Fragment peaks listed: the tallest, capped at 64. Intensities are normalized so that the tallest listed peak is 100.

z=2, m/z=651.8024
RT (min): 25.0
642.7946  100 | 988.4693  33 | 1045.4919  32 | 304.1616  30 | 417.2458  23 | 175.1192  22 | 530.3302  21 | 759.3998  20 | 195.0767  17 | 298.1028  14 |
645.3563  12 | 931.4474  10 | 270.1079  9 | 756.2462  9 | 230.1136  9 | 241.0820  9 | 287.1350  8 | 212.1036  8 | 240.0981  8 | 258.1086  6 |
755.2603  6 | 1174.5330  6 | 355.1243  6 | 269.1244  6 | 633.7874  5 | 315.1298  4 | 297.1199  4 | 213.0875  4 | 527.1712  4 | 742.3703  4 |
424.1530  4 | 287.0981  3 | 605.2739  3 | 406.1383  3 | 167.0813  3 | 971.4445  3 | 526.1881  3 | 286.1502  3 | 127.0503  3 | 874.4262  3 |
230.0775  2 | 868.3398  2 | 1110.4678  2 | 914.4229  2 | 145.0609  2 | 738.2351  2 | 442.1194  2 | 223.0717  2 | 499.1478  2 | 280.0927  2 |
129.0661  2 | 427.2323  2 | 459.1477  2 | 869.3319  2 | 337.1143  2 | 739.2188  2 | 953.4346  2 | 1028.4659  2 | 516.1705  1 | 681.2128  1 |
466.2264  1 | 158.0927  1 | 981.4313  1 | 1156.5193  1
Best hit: QEGGD[Carbamidomethyl]NDLIER, probability 0.75
Labelled peaks: 175.1192 [y1]; 304.1616 [y2]; 417.2458 [y3]; 530.3302 [y4]; 645.3563 [y5]; 759.3998 [y6]; 931.4474 [y7]; 466.2264 [y7(2+)]; 988.4693 [y8]; 1045.4919 [y9]; 1174.5330 [y10]; 258.1086 [b2]; 315.1298 [b3]; 158.0927 [y1-NH3]; 286.1502 [y2-H2O]; 742.3703 [y6-NH3]; 914.4229 [y7-NH3]; 971.4445 [y8-NH3]; 1028.4659 [y9-NH3]; 1156.5193 [y10-H2O]; 240.0981 [b2-H2O]; 241.0820 [b2-NH3]; 297.1199 [b3-H2O]; 298.1028 [b3-NH3]; 355.1243 [b4-NH3]; 526.1881 [b5-H2O]; 527.1712 [b5-NH3]; 755.2603 [b7-H2O]; 756.2462 [b7-NH3]; 868.3398 [b8-H2O]; 869.3319 [b8-NH3]; 981.4313 [b9-H2O]; 1110.4678 [b10-H2O]; 230.1136 [a2]; 287.1350 [a3]; 642.7946 [precursor-H2O(2+)]; 230.0775 [int GD[Carbamidomethyl]]; 287.0981 [int D[Carbamidomethyl]N]; 459.1477 [int GD[Carbamidomethyl]ND]

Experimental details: Origin (species): Homo sapiens. Digestion enzyme: trypsin. Mass spectrometer: Q Exactive. Fragmentation method: HCD.